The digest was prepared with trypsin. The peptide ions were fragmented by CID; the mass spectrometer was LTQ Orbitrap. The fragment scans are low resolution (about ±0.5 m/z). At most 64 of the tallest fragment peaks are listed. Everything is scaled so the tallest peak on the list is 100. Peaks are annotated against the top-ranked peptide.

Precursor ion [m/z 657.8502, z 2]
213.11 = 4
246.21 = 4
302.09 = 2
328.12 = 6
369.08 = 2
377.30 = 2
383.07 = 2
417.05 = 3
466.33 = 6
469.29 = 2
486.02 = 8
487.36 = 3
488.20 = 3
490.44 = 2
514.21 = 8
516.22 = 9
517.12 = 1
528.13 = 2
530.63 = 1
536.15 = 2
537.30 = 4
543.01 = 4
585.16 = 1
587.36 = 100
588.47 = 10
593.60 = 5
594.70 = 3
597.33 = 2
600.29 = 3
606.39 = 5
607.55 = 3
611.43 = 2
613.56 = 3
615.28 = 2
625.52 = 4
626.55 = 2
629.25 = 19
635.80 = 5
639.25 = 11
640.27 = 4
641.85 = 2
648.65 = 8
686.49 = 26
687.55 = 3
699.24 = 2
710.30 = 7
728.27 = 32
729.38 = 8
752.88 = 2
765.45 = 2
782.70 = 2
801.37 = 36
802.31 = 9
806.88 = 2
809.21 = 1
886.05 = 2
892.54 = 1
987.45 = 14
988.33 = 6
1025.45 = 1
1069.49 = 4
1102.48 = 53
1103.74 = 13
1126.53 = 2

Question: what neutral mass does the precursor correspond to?
It comes to 1313.686 Da, via (m/z − 1.00728) × 2.

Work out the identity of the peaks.
246.21 -> y2+ | 587.36 -> y5+ | 686.49 -> y6+ | 801.37 -> y7+ | 987.45 -> y8+ | 1102.48 -> y9+ | 213.11 -> b2+ | 328.12 -> b3+ | 514.21 -> b4+ | 629.25 -> b5+ | 728.27 -> b6+ | 1069.49 -> b9+ | 710.30 -> b6-H2O+ | 588.47 -> y5+ isotope | 687.55 -> y6+ isotope | 729.38 -> b6+ isotope | 802.31 -> y7+ isotope | 988.33 -> y8+ isotope

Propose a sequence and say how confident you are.
LVDWDVPMLAR
Probability: 0.99
Not ruled out: none

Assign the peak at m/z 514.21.
m/z: 514.21 | Ion: b4+ | Description: the first 4 residues (LVDW), charge 1+